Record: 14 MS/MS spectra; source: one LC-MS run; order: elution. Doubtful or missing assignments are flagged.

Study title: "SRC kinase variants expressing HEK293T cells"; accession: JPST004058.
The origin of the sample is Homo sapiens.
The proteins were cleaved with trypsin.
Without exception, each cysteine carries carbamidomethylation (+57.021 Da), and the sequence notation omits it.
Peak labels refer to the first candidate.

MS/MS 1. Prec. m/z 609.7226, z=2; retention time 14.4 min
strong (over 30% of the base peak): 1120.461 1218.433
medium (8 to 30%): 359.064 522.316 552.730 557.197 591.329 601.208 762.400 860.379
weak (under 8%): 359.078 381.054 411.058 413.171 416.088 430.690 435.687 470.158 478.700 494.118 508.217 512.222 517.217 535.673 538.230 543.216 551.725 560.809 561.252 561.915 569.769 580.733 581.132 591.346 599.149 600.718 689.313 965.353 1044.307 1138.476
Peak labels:
522.32 y4
689.31 y5
860.38 y7
430.69 y7²⁺
359.06 b2
416.09 b3
762.40 y7-H3PO4
599.15 b5-H3PO4
600.72 precursor-H2O²⁺
601.21 precursor-NH3²⁺
1218.43 precursor
Rank 1: DY[Phospho]GNS[Phospho]PLHR (99%)
Precursor error: +3.2 ppm | Intensity explained: 46% | Observed mass: 1217.431 Da

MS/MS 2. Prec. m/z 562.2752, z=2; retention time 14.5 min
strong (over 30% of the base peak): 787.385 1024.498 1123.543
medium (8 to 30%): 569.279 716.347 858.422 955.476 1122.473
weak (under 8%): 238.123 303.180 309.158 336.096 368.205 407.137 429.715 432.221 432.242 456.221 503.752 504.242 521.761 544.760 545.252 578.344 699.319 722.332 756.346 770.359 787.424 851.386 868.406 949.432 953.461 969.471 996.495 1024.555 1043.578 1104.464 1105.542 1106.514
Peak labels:
303.18 y2
756.35 y5
969.47 y7
368.21 b4
578.34 b6
949.43 b8
1123.54 precursor
Rank 1: GPGRPLY[Phospho]QR (90%)
Precursor error: +2.0 ppm | Intensity explained: 30% | Observed mass: 1122.536 Da

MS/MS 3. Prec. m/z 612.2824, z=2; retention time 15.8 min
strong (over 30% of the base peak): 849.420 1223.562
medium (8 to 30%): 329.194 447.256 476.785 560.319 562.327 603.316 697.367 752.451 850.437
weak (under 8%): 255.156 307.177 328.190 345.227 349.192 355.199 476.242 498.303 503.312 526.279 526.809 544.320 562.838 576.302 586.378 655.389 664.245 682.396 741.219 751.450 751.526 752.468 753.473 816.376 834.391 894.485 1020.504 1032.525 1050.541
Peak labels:
560.32 y5
697.37 y6
349.19 y6²⁺
447.26 y8²⁺
664.25 b5
476.24 b9-H3PO4²⁺
1223.56 precursor
Rank 1: YS[Phospho]PVHGSQLR (60%) / Y[Phospho]SPVHGSQLR (30%)
Observed mass: 1222.550 Da

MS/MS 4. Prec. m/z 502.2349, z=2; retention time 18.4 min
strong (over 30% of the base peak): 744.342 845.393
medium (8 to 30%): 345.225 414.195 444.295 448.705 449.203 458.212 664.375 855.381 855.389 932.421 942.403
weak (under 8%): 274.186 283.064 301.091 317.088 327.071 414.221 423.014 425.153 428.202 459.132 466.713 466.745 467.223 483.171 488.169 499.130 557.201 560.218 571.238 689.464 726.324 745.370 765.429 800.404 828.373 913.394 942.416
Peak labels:
274.19 y2
345.23 y3
444.30 y4
744.34 y6
845.39 y7
932.42 y8
466.71 y8²⁺
828.37 y7-NH3
414.20 y7-H2O²⁺
Rank 1: ASTY[Phospho]GVAVR (98%)
Precursor error: +1.7 ppm | Intensity explained: 61% | Observed mass: 1002.455 Da

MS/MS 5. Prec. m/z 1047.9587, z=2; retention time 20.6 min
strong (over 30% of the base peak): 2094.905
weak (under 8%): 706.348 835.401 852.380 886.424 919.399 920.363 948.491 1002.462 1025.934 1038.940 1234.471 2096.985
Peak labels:
706.35 y7
835.40 y8
948.49 y9
919.40 y16²⁺
1038.94 precursor-H2O²⁺
2094.91 precursor
Rank 1: TGVHHY[Phospho]SGNNIELGTACGK (40%) / TGVHHYS[Phospho]GNNIELGTACGK (15%)
Observed mass: 2093.903 Da

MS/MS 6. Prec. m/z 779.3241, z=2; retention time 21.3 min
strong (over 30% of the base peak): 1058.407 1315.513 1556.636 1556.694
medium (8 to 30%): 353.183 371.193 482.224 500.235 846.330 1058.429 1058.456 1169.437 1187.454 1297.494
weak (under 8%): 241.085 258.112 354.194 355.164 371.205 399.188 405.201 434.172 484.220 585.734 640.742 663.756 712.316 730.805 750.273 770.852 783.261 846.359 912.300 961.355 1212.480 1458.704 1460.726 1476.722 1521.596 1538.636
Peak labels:
405.20 y3
846.33 y6
961.36 y7
1058.41 y8
1187.45 y9
1315.51 y10
371.19 b3
500.24 b4
712.32 b6
1169.44 y9-H2O
1297.49 y10-H2O
353.18 b3-H2O
482.22 b4-H2O
355.16 internal QEP
783.26 internal PDPTY[Phospho]E
Rank 1: EIQEPDPTY[Phospho]EEK (99%)
Precursor error: +3.4 ppm | Intensity explained: 59% | Observed mass: 1556.634 Da

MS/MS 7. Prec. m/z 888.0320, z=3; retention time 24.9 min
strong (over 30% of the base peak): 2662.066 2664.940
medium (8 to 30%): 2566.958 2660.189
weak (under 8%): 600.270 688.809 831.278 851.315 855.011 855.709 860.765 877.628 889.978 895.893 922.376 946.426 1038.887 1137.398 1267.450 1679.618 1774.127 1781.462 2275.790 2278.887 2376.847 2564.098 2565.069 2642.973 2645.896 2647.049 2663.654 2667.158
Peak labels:
600.27 y4
1267.45 b9
1679.62 b13
2662.07 precursor
Rank 1: Y[Phospho]CRPESQEHPEADPGSAAPY[Phospho]LK (40%) / Y[Phospho]CRPESQEHPEADPGS[Phospho]AAPYLK (10%) / YCRPES[Phospho]QEHPEADPGSAAPY[Phospho]LK (5%)
Observed mass: 2661.074 Da

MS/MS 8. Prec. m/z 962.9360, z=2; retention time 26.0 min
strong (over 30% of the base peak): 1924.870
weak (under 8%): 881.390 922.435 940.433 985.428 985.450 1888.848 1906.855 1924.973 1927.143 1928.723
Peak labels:
985.43 y9
940.43 b9
922.44 b9-H2O
1924.87 precursor
Rank 1: LSLEGDHSTPPSAY[Phospho]GSVK (25%) / LSLEGDHSTPPS[Phospho]AYGSVK (20%) / LSLEGDHSTPPSAYGS[Phospho]VK (15%)
Observed mass: 1923.857 Da

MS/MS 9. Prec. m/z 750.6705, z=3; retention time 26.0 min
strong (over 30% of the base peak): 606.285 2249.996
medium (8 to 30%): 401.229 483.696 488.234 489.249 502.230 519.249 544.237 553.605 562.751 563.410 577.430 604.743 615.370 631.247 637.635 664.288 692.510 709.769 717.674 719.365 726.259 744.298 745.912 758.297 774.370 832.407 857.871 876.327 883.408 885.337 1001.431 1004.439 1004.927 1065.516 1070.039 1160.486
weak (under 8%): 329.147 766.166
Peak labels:
519.25 y4
606.29 y5
719.37 y6
1004.44 y17²⁺
1160.49 b10
502.23 y4-NH3
857.87 b15-NH3²⁺
2250.00 precursor
Rank 1: LESAIHS[Phospho]PMNDQQISQESR (75%) / LES[Phospho]AIHSPMNDQQISQESR (10%)
Observed mass: 2248.990 Da

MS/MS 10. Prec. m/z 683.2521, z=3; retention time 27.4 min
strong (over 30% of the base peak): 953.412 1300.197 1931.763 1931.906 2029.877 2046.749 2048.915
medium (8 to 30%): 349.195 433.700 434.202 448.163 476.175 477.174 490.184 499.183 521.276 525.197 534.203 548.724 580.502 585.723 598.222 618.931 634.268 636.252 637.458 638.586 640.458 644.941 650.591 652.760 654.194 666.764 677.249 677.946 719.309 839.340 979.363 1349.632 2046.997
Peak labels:
719.31 y5
433.70 y6²⁺
953.41 y7
634.27 y10²⁺
499.18 b10-H3PO4²⁺
666.76 b13-H3PO4²⁺
650.59 precursor-H3PO4³⁺
677.25 precursor-H2O³⁺
Rank 1: GHGTCTS[Phospho]PGCSFTY[Phospho]VTR (50%) / GHGTCT[Phospho]SPGCSFTY[Phospho]VTR (10%) / GHGT[Phospho]CTSPGCSFTY[Phospho]VTR (10%) / GHGTCTS[Phospho]PGCSFT[Phospho]YVTR (5%)
Observed mass: 2046.734 Da

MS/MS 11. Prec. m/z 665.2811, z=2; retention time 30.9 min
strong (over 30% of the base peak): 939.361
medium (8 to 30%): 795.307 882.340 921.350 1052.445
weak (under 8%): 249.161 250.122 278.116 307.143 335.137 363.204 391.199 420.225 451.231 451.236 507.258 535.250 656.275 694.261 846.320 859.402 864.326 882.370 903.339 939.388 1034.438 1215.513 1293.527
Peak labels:
451.23 y3
694.26 y4
795.31 y5
882.34 y6
939.36 y7
1052.45 y8
1215.51 y9
278.12 b3
391.20 b4
535.25 b6
864.33 y6-H2O
921.35 y7-H2O
1034.44 y8-H2O
250.12 a3
363.20 a4
507.26 a6
656.28 precursor-H2O²⁺
Rank 1: GGYIGSTY[Phospho]FER (99%)
Precursor error: +2.9 ppm | Intensity explained: 92% | Observed mass: 1328.548 Da

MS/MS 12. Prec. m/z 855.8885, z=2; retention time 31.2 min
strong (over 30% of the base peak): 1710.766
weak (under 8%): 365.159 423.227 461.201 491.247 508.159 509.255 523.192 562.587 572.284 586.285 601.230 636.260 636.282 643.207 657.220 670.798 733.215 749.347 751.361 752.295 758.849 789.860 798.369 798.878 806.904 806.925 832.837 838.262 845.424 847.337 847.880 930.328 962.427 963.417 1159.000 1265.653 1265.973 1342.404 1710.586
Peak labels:
509.26 y5
752.30 y6
962.43 y8
798.37 y13²⁺
636.26 b5
749.35 b6
491.25 y5-H2O
789.86 y13-NH3²⁺
806.90 precursor-H3PO4²⁺
1710.77 precursor
Rank 1: DKNDYLPLY[Phospho]SSSTK (65%) / DKNDYLPLYSS[Phospho]STK (5%) / DKNDYLPLYSSS[Phospho]TK (5%) / DKNDYLPLYS[Phospho]SSTK (5%)
Observed mass: 1709.762 Da

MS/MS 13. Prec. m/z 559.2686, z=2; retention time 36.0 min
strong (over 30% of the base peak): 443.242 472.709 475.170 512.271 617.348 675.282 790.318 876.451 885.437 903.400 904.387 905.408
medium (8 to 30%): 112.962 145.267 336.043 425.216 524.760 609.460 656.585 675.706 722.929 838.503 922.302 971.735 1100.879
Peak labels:
475.17 y3
675.28 y5
790.32 y6
903.40 y7
443.24 b4
Rank 1: TLLDISGY[Phospho]R (99%)
Precursor error: +0.9 ppm | Intensity explained: 38% | Observed mass: 1116.523 Da

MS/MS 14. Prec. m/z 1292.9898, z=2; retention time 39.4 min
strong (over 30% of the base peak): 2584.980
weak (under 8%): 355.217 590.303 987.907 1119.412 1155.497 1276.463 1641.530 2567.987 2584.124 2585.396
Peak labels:
1155.50 y9-NH3
2584.98 precursor
Rank 1: NSFY[Phospho]MGTCQDEPEQLDDWNR (50%) / NS[Phospho]FYMGTCQDEPEQLDDWNR (5%) / NSFYMGT[Phospho]CQDEPEQLDDWNR (5%)
Observed mass: 2583.965 Da